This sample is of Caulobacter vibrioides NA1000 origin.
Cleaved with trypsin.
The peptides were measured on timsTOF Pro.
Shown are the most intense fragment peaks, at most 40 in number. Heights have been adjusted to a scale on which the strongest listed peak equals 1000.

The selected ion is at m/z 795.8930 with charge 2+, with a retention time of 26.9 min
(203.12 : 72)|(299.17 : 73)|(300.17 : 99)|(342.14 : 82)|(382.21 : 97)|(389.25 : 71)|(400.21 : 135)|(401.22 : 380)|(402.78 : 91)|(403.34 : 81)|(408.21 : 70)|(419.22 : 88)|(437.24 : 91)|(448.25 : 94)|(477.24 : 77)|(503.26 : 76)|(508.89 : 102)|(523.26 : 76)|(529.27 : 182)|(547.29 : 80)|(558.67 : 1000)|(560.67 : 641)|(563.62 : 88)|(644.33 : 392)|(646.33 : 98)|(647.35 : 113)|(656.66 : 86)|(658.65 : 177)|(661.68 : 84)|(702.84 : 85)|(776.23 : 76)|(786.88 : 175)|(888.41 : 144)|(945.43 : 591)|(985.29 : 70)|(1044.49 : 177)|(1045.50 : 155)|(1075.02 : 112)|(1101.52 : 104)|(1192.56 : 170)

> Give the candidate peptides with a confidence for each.
AVQTFVGDEPGSEVR [99%]

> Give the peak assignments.
y6 (644.33), y8 (888.41), y9 (945.43), b3 (299.17), b4 (400.21), b5 (547.29), b10 (1044.49), b11 (1101.52), b4-H2O (382.21), b5-H2O (529.27), prec-H2O(2+) (786.88)

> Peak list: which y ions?
y6, y8 and y9.

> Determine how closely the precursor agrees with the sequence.
Against the calculated m/z of 795.8916, the error is +1.8 ppm.